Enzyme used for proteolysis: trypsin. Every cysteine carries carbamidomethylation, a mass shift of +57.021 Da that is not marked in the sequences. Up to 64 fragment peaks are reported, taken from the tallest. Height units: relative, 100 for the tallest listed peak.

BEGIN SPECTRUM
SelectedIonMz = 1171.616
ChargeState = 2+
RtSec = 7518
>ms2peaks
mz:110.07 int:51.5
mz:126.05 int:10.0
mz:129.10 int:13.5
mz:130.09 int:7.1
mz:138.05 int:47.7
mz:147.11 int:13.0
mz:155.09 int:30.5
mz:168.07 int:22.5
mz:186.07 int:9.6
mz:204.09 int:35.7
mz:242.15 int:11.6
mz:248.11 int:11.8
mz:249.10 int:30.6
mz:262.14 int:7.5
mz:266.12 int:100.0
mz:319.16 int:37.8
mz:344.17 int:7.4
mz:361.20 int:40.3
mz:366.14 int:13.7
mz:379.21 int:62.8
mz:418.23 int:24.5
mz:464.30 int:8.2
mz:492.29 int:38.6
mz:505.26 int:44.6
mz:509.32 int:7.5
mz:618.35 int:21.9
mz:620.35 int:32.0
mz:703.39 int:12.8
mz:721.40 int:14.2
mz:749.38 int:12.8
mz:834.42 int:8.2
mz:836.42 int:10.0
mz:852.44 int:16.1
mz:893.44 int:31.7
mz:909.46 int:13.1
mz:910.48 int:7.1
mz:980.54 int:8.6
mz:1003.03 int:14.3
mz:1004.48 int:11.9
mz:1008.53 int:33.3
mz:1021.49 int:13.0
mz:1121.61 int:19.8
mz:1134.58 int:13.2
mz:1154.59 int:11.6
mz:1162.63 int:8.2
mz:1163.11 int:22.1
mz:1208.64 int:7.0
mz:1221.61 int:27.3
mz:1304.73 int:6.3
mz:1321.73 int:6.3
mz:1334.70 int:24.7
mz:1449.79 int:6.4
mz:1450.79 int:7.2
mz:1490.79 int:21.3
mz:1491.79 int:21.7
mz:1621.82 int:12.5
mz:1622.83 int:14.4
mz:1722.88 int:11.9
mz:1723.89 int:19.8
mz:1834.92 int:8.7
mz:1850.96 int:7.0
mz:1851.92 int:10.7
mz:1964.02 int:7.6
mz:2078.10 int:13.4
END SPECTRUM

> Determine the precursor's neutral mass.
The m/z less the proton mass (1.00728), all multiplied by 2, is 2341.217 Da.

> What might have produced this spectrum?
HQILQTMGVLSLQGSMLSVGDK (secure, 99%)

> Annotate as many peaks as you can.
- y1, 147.11
- y2, 262.14
- y3, 319.16
- y4, 418.23
- y5, 505.26
- y6, 618.35
- y7, 749.38
- y8, 836.42
- y9, 893.44
- y10, 1021.49
- y11, 1134.58
- y12, 1221.61
- y13, 1334.70
- y15, 1490.79
- y16, 1621.82
- y17, 1722.88
- y19, 1964.02
- b2, 266.12
- b3, 379.21
- b4, 492.29
- b5, 620.35
- b6, 721.40
- b7, 852.44
- b8, 909.46
- b9, 1008.53
- b10, 1121.61
- b11, 1208.64
- b12, 1321.73
- b13, 1449.79
- y1-H2O, 129.10
- y1-NH3, 130.09
- y10-NH3, 1004.48
- b2-H2O, 248.11
- b2-NH3, 249.10
- b3-H2O, 361.20
- b6-H2O, 703.39
- b7-H2O, 834.42
- b17-H2O 2+, 910.48
- a4, 464.30
- parent-NH3 2+, 1163.11
- internal QI, 242.15
- H immonium, 110.07
- b13 M+1, 1450.79
- y15 M+1, 1491.79
- y16 M+1, 1622.83
- y17 M+1, 1723.89

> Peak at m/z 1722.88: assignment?
The signal at m/z 1722.88 corresponds to y17, namely the last 17 residues (TMGVLSLQGSMLSVGDK), charge 1+.